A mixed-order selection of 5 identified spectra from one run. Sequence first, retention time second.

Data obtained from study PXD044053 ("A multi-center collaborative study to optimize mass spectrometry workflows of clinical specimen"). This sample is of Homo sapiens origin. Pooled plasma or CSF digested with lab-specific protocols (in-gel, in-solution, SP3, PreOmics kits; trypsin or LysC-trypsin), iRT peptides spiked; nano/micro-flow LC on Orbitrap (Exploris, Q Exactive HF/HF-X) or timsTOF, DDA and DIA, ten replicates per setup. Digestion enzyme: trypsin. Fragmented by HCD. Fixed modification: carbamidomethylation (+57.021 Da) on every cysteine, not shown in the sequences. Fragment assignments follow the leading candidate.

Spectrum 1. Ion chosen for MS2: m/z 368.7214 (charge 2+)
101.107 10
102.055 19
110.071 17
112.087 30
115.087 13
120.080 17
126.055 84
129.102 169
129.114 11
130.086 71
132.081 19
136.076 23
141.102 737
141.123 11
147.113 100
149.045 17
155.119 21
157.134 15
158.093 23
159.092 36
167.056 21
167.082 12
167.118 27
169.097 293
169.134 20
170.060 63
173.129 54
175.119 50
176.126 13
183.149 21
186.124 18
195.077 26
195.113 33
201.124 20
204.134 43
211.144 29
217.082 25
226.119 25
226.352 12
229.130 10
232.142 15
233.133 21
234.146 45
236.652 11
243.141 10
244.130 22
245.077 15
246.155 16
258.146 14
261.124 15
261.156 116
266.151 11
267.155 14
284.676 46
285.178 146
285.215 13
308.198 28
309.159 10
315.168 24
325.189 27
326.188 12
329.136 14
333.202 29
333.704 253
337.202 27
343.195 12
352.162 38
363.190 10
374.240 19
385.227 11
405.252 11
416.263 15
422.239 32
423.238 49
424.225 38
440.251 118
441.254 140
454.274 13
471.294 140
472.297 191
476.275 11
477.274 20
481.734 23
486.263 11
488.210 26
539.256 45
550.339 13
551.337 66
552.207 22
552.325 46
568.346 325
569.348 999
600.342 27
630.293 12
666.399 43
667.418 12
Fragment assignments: y1 147.113, y2 261.156, y3 374.240, y4 471.294, y5 568.346, y5 2+ 284.676, y6 2+ 333.202, b2 169.097, b3 266.151, y1-H2O 129.102, y1-NH3 130.086, y2-NH3 244.130, a2 141.102, internal PPI 308.198, internal PIN 325.189, internal PPPI 405.252, internal PPIN 422.239, imm K 101.107
Rank 1: APPPINK
Match probability: 0.99
Next best: none in contention
RT (min): 17.2

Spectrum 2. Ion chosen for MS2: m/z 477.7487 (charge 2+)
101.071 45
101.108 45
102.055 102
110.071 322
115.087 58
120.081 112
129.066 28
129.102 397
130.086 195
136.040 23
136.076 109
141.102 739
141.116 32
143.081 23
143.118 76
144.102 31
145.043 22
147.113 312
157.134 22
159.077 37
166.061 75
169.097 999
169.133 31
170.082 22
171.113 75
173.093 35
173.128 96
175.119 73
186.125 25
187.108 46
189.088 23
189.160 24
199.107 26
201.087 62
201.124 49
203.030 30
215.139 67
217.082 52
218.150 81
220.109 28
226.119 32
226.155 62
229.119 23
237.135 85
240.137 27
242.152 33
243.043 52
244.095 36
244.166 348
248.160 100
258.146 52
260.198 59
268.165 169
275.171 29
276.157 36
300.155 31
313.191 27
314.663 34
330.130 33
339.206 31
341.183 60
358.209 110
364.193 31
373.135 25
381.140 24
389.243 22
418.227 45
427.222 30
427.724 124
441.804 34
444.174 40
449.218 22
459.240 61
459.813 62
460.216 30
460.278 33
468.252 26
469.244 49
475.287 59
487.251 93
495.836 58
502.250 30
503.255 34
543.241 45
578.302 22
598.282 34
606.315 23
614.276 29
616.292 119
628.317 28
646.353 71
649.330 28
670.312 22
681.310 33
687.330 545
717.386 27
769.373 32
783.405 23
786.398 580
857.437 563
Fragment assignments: y1 147.113, y2 244.166, y3 358.209, y4 487.251, y5 616.292, y6 687.330, y7 786.398, y8 857.437, b2 169.097, b3 268.165, b4 339.206, y1-H2O 129.102, y1-NH3 130.086, y2-H2O 226.155, y3-NH3 341.183, y4-H2O 469.244, y5-H2O 598.282, y7-NH3 769.373, a2 141.102, internal AV-CO 143.118, internal AV 171.113, internal AE-CO 173.093, internal AE 201.087, internal AVA 242.152, internal EN 244.095, internal VAE 300.155, internal AEE 330.130, internal EEN 373.135, internal AEEN 444.174, imm K 101.108, imm E 102.055
Rank 1: PAVAEENPK
Match probability: 0.99
Next best: none in contention
RT (min): 18.3

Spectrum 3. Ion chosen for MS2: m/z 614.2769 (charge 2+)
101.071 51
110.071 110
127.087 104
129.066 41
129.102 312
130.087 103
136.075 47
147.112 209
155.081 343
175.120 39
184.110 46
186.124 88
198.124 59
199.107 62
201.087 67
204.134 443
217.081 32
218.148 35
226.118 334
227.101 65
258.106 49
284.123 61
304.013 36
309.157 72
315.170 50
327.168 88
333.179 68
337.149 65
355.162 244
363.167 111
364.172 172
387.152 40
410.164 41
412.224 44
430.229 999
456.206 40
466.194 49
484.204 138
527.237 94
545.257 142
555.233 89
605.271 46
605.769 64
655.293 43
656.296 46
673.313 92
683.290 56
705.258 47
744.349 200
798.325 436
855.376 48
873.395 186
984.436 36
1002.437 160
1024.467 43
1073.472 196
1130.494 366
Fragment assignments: y1 147.112, y2 204.134, y3 333.179, y4 430.229, y5 545.257, y6 673.313, y7 744.349, y8 873.395, y9 1002.437, y10 1073.472, y11 1130.494, b2 155.081, b3 226.118, b4 355.162, b5 484.204, b8 798.325, y1-H2O 129.102, y1-NH3 130.087, y2-H2O 186.124, y3-H2O 315.170, y8-H2O 855.376, y9-H2O 984.436, b4-H2O 337.149, b5-H2O 466.194, a2 127.087, a3 198.124, a4 327.168, a5 456.206, prec-H2O 2+ 605.271, prec-NH3 2+ 605.769, internal GA 129.066, internal PE-CO 199.107, internal AE 201.087, internal PE 227.101, internal GAE 258.106, internal PEG 284.123, internal GAEE 387.152, imm Q 101.071
Rank 1: PGAEEAQDPEGK
Match probability: 0.99
Next best: none in contention
RT (min): 13.6

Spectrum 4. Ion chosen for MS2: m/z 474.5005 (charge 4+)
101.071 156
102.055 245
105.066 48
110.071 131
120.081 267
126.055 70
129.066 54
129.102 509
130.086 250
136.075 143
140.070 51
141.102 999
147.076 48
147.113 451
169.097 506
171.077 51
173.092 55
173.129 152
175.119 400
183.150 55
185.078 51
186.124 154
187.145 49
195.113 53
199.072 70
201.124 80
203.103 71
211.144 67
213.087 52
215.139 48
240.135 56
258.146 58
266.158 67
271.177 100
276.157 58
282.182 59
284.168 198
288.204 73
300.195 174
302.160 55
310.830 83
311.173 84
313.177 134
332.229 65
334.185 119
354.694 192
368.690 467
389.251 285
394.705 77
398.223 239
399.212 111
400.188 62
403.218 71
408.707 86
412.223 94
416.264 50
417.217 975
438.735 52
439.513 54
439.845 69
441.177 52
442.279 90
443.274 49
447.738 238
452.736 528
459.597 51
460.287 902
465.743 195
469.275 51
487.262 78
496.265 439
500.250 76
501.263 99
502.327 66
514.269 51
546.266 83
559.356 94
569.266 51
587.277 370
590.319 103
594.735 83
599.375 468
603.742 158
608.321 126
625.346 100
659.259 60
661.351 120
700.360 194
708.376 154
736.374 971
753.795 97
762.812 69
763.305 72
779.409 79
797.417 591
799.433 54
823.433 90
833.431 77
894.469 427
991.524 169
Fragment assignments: y1 147.113, y2 284.168, y4 500.250, y5 587.277, y6 700.360, y7 797.417, y7 2+ 399.212, y8 894.469, y8 2+ 447.738, y9 991.524, y9 2+ 496.265, b2 169.097, b9 2+ 452.736, b10 2+ 501.263, y1-H2O 129.102, y1-NH3 130.086, y5-H2O 569.266, y7-H2O 779.409, y8-H2O 2+ 438.735, y9-H2O 2+ 487.262, a2 141.102, internal SSEH 441.177, imm Q 101.071, imm E 102.055, imm H 110.071
Rank 1: APPGRPEAQPPPLSSEHK
Match probability: 0.98
Next best: none in contention
RT (min): 30.3

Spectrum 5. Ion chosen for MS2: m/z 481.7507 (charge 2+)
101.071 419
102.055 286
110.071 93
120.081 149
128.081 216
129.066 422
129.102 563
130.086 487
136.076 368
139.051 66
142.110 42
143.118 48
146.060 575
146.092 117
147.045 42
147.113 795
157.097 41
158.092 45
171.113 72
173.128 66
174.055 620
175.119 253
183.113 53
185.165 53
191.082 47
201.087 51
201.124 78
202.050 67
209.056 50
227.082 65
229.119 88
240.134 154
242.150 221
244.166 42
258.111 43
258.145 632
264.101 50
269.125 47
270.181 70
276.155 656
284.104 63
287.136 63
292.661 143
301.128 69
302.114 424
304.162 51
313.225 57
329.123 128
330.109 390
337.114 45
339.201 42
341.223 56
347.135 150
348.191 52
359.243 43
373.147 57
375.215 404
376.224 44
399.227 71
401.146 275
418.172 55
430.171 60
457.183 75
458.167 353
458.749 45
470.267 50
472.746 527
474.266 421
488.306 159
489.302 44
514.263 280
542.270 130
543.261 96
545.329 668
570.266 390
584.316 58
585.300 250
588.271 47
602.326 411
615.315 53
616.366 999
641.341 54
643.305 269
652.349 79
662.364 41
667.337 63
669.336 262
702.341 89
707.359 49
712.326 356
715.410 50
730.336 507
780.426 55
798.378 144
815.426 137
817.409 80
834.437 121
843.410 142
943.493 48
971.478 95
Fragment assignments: y1 147.113, y2 276.155, y4 488.306, y5 545.329, y6 616.366, y7 834.437, b2 347.135, b3 418.172, b5 588.271, y1-H2O 129.102, y1-NH3 130.086, y2-H2O 258.145, y7-NH3 817.409, b2-H2O 329.123, b2-NH3 330.109, b3-NH3 401.146, b4-H2O 457.183, b4-NH3 458.167, b5-H2O 570.266, b6-H2O 669.336, b7-H2O 798.378, a1 101.071, prec-H2O 2+ 472.746, internal AG 129.066, internal GL-CO 143.118, internal GL 171.113, internal VE-CO 201.124, internal VE 229.119, internal AGL 242.150, internal GLV 270.181, internal GLVE 399.227, imm E 102.055
Rank 1: QW[+31.9898]AGLVEK
Match probability: 0.90
Next best: none in contention
RT (min): 40.4